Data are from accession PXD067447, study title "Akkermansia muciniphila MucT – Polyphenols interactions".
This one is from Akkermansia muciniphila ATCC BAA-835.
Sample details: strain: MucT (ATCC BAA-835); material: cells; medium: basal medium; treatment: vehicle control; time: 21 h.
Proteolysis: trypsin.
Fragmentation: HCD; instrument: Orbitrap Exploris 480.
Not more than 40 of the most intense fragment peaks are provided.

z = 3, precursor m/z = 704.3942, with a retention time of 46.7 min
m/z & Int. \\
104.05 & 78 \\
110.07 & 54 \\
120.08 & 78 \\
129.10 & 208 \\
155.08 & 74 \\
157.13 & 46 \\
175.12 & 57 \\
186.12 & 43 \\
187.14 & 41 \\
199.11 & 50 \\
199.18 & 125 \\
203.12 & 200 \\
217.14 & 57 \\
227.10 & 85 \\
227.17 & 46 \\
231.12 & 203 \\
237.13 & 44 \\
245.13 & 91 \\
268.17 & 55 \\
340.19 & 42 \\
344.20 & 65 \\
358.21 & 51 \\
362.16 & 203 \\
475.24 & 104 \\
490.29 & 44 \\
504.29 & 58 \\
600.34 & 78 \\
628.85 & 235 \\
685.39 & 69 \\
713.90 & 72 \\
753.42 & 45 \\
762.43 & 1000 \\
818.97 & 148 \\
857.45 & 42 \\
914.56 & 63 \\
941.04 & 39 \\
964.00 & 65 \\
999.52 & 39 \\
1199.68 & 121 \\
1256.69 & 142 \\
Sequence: MVMLLPGIGPGMAQKLWIR, 99%
PTMs: none; Chemical formula: C97H163N25O21S3; Calculated mass: 2110.1618 Da; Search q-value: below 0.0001; From protein: DNA 3'-5' helicase (Amuc_0683, B2UPY5)
Peak assignments: 175.12 is y1, 914.56 is y7, 1199.68 is y10, 600.34 is y10++, 1256.69 is y11, 628.85 is y11++, 713.90 is y13++, 762.43 is y14++, 818.97 is y15++, 941.04 is y17++, 231.12 is b2, 362.16 is b3, 475.24 is b4, 203.12 is a2, 155.08 is int. PG, 199.18 is int. LL-CO, 217.14 is int. ML-CO, 227.17 is int. LL, 245.13 is int. ML, 268.17 is int. LPG, 344.20 is int. VML, 358.21 is int. MLL, 104.05 is imm M